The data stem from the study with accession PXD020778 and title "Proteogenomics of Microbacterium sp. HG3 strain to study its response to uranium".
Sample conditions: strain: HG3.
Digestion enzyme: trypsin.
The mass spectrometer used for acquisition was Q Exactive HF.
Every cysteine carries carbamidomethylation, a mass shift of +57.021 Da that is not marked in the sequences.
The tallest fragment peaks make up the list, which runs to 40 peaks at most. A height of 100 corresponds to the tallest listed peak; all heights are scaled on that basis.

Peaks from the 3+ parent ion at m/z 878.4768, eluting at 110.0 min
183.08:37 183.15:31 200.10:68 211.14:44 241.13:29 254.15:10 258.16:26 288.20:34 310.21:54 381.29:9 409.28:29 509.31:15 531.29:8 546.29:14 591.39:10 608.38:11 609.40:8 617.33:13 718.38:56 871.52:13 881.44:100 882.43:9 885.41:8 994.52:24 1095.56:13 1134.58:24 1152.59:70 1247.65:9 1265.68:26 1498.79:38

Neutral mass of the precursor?
From (m/z − 1.00728) × 3 we get 2632.409 Da.

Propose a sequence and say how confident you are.
AQPLVVSITQTTELGTLYTAEEIR
How sure: almost certain, 99%

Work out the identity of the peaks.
{"y2 +IR": 288.20, "y4 +EE": 546.29, "y5 +A": 617.33, "y6 +T": 718.38, "y7 +Y": 881.44, "y8 +L": 994.52, "y9 +T": 1095.56, "y10 +G": 1152.59, "y11 +L": 1265.68, "b2 +AQ": 200.10, "b5 +PLV": 509.31, "b6 +V": 608.38, "y10-H2O": 1134.58, "y11-H2O": 1247.65, "b2-NH3": 183.08, "internal-PL-CO": 183.15, "internal-PL": 211.14, "internal-PLV": 310.21, "internal-PLVV": 409.28, "internal-PLVVSI": 609.40}